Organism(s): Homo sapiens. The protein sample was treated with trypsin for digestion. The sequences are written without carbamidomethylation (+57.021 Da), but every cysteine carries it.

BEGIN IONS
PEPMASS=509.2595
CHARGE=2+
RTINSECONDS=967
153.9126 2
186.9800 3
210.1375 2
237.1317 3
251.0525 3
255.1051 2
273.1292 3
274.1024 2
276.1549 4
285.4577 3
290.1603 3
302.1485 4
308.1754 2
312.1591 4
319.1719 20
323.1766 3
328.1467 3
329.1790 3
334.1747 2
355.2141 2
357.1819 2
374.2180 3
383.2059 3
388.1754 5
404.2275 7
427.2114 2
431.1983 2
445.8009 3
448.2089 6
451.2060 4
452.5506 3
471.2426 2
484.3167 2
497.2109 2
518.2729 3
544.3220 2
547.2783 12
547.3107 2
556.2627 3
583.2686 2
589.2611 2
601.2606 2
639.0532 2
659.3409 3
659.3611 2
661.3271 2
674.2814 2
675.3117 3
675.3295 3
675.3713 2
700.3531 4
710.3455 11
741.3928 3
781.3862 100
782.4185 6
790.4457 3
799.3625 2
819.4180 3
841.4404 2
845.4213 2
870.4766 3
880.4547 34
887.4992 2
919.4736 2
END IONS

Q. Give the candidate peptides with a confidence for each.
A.
1. HVAYVEGSR (99%)

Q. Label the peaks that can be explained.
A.
- 237.1317: b2
- 274.1024: internal EGS
- 290.1603: b3-H2O
- 302.1485: y3-NH3
- 308.1754: b3
- 319.1719: y3
- 334.1747: internal VAY
- 448.2089: y4
- 471.2426: b4
- 547.2783: y5
- 710.3455: y6
- 781.3862: y7
- 880.4547: y8

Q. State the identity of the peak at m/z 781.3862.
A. The m/z 781.3862 peak is y7, meaning the last 7 residues (AYVEGSR), charge 1+.